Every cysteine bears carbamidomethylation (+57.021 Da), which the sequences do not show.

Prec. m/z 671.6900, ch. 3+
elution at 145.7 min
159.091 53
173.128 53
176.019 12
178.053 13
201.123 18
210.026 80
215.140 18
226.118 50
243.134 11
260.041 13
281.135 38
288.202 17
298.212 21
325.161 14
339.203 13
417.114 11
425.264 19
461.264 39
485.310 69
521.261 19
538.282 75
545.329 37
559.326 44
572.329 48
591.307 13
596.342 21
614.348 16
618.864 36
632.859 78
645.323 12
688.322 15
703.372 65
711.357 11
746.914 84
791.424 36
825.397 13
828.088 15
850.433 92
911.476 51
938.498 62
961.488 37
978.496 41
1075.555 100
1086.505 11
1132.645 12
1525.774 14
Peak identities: 288.202 is y2+; 425.264 is y3+; 572.329 is y4+; 703.372 is y5+; 850.433 is y6+; 978.496 is y7+; 1075.555 is y8+; 538.282 is y8++; 201.123 is b2+; 591.307 is b5+; 791.424 is b7+; 938.498 is b8+; 961.488 is y7-NH3+; 173.128 is a2+; 226.118 is int(PQ)
Call: LSDKFSLFPQFMFHLR
Certainty: strong, 90%
Molecular formula: C97H141N23O22S; Cleavages seen: 10 of 15; Source protein: Protein transport protein SEC23 (sec-23, Q9U2Z1); Residues the ladder does not order: L1-S2, D3-F5, S6-L7, L15-R16

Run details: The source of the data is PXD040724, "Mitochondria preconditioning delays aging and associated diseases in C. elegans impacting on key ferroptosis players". This sample is of Caenorhabditis elegans origin. About 4000 worms per sample lysed with a TissueLyser II, in-solution tryptic digestion, micro-SPE clean-up, LC-MS/MS on a Q Exactive. The sample: material: whole worms; extract: tryptic digest of worm lysate. Digest: trypsin. The mass spectrometer used for acquisition was Q Exactive.